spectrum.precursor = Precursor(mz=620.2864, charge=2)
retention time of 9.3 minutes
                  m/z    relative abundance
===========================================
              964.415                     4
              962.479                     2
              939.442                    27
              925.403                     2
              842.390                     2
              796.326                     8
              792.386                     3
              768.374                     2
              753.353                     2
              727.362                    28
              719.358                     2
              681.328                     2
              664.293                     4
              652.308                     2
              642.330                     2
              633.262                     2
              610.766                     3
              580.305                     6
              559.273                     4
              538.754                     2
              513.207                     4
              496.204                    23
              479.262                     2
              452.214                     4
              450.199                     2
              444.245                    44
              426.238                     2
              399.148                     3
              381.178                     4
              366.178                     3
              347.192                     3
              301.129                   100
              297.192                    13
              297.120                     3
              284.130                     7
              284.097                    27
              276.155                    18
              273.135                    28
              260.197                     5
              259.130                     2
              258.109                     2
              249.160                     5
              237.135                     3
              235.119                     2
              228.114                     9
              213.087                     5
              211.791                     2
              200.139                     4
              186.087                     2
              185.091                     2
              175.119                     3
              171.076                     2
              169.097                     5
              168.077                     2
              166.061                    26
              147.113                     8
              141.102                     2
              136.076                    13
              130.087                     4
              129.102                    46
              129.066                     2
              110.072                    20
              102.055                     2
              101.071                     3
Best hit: YHPDPADPAKE (0.99)
PTMs: none
Calculated monoisotopic mass: 1238.5568 Da
Share of listed intensity explained: 66%
Cleavages seen: 8 of 10
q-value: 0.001
Protein: Lysine--tRNA ligase, cytoplasmic (KRS1, P15180)
Position in protein: 376-386
Taxon: Saccharomyces cerevisiae
Peptide ends: one end was not made by the enzyme
Order taken from the database: P5-A6, K10-E11
Peak assignments: {"276.155": "y2", "347.192": "y3", "444.245": "y4", "559.273": "y5", "727.362": "y7", "842.390": "y8", "939.442": "y9", "538.754": "y10++", "301.129": "b2", "513.207": "b4", "796.326": "b7", "964.415": "b9", "259.130": "y2-NH3", "426.238": "y4-H2O", "273.135": "a2", "141.102": "PA-CO internal", "169.097": "PA internal", "185.091": "PD-CO internal", "200.139": "AK internal", "213.087": "PD internal", "235.119": "HP internal", "297.192": "PAK internal", "381.178": "PDPA internal", "399.148": "DPAD internal", "452.214": "PADPA internal", "496.204": "PDPAD internal", "580.305": "PADPAK internal", "102.055": "immonium E", "110.072": "immonium H", "136.076": "immonium Y"}

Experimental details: organism=Saccharomyces cerevisiae. Protease used: trypsin. How were the spectra acquired? On Q Exactive HF, using HCD.